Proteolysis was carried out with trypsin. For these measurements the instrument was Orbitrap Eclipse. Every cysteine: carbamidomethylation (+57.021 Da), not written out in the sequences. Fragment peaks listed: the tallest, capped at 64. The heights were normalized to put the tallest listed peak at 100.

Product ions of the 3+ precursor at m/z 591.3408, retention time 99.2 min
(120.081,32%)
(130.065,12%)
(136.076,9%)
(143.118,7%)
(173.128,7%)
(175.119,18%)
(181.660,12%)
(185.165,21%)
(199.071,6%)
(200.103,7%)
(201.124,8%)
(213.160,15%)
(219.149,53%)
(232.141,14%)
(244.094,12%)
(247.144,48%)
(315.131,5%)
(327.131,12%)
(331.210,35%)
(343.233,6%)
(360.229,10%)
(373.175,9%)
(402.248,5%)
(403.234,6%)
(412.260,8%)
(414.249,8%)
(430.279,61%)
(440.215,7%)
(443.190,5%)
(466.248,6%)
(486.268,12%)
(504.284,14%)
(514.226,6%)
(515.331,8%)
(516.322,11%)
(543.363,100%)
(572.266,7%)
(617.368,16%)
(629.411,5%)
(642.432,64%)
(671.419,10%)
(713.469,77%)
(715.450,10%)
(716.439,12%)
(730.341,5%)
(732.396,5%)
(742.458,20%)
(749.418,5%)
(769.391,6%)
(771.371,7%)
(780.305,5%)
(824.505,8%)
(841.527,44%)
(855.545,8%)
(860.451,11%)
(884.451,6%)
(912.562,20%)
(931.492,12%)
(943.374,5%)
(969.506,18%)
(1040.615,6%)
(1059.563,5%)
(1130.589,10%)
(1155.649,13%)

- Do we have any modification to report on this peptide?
  None.

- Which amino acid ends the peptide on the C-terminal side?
  R, that is, arginine.

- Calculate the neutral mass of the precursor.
  Using (m/z − 1.00728) × 3, the mass is 1771.001 Da.

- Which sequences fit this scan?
  VFISGIDQAQAVLVVGR (very high)

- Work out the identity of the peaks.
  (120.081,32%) [Imm-F]
(130.065,12%) [none]
(136.076,9%) [none]
(143.118,7%) [none]
(173.128,7%) [internal-IS-CO]
(175.119,18%) [y1]
(181.660,12%) [none]
(185.165,21%) [internal-VL-CO]
(199.071,6%) [none]
(200.103,7%) [internal-QA]
(201.124,8%) [internal-IS]
(213.160,15%) [internal-VL]
(219.149,53%) [a2]
(232.141,14%) [y2]
(244.094,12%) [internal-DQ]
(247.144,48%) [b2]
(315.131,5%) [internal-DQA]
(327.131,12%) [none]
(331.210,35%) [y3]
(343.233,6%) [none]
(360.229,10%) [b3]
(373.175,9%) [internal-SGID]
(402.248,5%) [none]
(403.234,6%) [none]
(412.260,8%) [none]
(414.249,8%) [none]
(430.279,61%) [y4]
(440.215,7%) [none]
(443.190,5%) [internal-DQAQ]
(466.248,6%) [none]
(486.268,12%) [b5-H2O]
(504.284,14%) [b5]
(514.226,6%) [none]
(515.331,8%) [none]
(516.322,11%) [none]
(543.363,100%) [y5]
(572.266,7%) [none]
(617.368,16%) [b6]
(629.411,5%) [none]
(642.432,64%) [y6]
(671.419,10%) [none]
(713.469,77%) [y7]
(715.450,10%) [none]
(716.439,12%) [none]
(730.341,5%) [none]
(732.396,5%) [b7]
(742.458,20%) [none]
(749.418,5%) [none]
(769.391,6%) [none]
(771.371,7%) [none]
(780.305,5%) [none]
(824.505,8%) [y8-NH3]
(841.527,44%) [y8]
(855.545,8%) [none]
(860.451,11%) [b8]
(884.451,6%) [none]
(912.562,20%) [y9]
(931.492,12%) [b9]
(943.374,5%) [none]
(969.506,18%) [none]
(1040.615,6%) [y10]
(1059.563,5%) [none]
(1130.589,10%) [b11]
(1155.649,13%) [y11]

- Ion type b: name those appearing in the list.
  b2, b3, b5, b6, b7, b8, b9 and b11.